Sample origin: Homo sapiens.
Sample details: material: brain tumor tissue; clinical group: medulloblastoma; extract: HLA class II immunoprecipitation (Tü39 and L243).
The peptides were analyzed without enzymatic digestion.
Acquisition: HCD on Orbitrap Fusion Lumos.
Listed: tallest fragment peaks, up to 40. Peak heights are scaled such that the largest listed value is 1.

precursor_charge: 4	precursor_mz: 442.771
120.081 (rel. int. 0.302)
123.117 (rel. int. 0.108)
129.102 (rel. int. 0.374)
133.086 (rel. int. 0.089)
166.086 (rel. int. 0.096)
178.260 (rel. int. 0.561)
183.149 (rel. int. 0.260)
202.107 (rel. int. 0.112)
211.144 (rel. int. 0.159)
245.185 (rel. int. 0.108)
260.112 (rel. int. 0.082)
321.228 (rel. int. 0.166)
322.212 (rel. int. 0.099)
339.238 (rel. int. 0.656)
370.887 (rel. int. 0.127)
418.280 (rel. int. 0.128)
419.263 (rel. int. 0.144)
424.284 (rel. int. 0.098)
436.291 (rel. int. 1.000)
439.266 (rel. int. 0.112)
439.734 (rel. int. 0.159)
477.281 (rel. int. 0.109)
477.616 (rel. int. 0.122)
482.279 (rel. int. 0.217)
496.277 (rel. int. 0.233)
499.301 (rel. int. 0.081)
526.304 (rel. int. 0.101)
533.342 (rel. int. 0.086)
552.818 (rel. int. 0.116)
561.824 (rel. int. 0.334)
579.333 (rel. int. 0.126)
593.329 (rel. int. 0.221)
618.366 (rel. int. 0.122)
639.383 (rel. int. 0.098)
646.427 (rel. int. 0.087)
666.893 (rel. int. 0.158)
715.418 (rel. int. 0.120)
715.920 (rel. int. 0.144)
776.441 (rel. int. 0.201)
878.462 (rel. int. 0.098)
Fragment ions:
245.185	y2
439.266	y4
639.383	y6
776.441	y7
526.304	y9++
561.824	y10++
618.366	y11++
666.893	y12++
715.418	y13++
477.281	y13+++
339.238	b3
436.291	b4
533.342	b5
646.427	b6
552.818	y10-H2O++
321.228	b3-H2O
322.212	b3-NH3
418.280	b4-H2O
419.263	b4-NH3
183.149	internal PL-CO
211.144	internal PL
120.081	immonium F
477.616	y13+++ isotope
715.920	y13++ isotope
Interpretation: KPLPPLAFKHTVGHII
Estimated confidence: secure
Other contenders: none in contention
Mods: none
Elemental formula: C86H138N22O18
Explained intensity: 64%